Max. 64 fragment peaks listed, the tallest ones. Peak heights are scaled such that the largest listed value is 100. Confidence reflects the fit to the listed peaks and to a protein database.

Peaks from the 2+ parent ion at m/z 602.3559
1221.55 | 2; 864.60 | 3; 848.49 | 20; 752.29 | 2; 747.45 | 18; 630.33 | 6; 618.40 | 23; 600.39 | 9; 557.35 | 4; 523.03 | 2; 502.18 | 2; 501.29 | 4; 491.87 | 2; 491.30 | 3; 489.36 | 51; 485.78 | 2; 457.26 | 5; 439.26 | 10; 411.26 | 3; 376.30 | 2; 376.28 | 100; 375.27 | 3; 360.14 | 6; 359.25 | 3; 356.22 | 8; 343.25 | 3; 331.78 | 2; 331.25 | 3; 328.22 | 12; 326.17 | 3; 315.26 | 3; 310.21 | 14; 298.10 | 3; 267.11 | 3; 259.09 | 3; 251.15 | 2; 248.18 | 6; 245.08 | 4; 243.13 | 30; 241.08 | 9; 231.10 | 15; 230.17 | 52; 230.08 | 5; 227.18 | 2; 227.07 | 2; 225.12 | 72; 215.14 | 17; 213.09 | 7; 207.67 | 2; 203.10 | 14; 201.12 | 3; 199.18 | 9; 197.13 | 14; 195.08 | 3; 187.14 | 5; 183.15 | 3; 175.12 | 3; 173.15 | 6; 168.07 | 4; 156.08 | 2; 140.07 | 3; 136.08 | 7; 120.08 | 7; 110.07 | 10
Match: (+42.01)-SLITEEIK(+229.16) (confidence 99%)
Modifications: acetylation on the N-terminus and a TMT 6/10/11-plex tag on K8
Precursor error: +0.9 ppm
Intensity explained: 75%
Measured neutral mass: 1202.697 Da
Residues whose order the peaks leave open: S1-L2
Explained peaks: int. LI-CO (199.18), int. TE-CO (203.10), int. TE-H2O (213.09), a2 (215.14), b2-H2O (225.12), int. LI (227.18), intact tag (230.17), int. TE (231.10), int. EE-H2O (241.08), b2 (243.13), int. EE (259.09), a3 (328.22), b3 (356.22), y1-NH3 (359.25), int. TEE (360.14), y1 (376.28), b4-H2O (439.26), b4 (457.26), y2 (489.36), y3-H2O (600.39), y3 (618.40), y4 (747.45), y5 (848.49)

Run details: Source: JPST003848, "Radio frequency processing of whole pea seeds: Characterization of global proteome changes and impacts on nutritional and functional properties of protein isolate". The sample was sourced from Lathyrus oleraceus subsp. oleraceus. Recorded for this sample: material: seed protein isolate. The digestion used trypsin. The mass spectrometer used was Q Exactive, with HCD as the fragmentation method.